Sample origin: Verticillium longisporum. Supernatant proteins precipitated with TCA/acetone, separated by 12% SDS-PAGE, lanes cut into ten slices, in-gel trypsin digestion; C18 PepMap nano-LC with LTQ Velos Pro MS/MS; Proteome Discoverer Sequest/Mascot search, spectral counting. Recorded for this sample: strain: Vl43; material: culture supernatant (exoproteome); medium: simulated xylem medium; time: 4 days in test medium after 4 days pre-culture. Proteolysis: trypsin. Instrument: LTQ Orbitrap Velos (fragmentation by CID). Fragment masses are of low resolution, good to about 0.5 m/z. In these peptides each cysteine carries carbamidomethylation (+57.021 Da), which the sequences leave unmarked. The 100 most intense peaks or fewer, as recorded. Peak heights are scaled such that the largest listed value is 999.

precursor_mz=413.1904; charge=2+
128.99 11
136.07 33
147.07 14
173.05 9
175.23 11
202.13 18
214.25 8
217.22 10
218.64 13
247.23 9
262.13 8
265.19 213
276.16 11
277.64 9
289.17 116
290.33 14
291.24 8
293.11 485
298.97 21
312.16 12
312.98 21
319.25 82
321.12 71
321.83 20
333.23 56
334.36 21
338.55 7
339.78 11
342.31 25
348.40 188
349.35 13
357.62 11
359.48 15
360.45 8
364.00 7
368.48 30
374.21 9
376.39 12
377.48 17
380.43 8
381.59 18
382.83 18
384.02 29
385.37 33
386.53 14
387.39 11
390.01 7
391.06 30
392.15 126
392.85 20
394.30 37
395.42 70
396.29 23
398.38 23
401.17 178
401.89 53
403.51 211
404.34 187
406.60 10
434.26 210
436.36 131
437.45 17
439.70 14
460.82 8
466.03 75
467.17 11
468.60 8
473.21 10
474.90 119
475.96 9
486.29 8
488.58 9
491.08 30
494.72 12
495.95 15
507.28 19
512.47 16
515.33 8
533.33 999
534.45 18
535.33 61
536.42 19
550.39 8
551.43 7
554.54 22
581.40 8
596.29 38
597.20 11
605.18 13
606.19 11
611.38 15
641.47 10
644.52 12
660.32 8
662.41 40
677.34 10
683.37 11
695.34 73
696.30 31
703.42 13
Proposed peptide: YEVDGSR [high, 95%]
Modifications: none
Chemical formula: C34H52N10O14
Explained intensity: 44%
Cleavages seen: 4 of 6
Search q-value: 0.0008
Measured neutral mass: 824.366 Da
Order not shown by the fragments: G5-R7
Ions assigned:
| m/z | ion |
|---|---|
| 533.33 | y5+ |
| 293.11 | b2+ |
| 265.19 | a2+ |
| 434.26 | y4+ |
| 392.15 | b3+ |
| 319.25 | y3+ |
| 662.41 | y6+ |
| 534.45 | y5+ M+1 |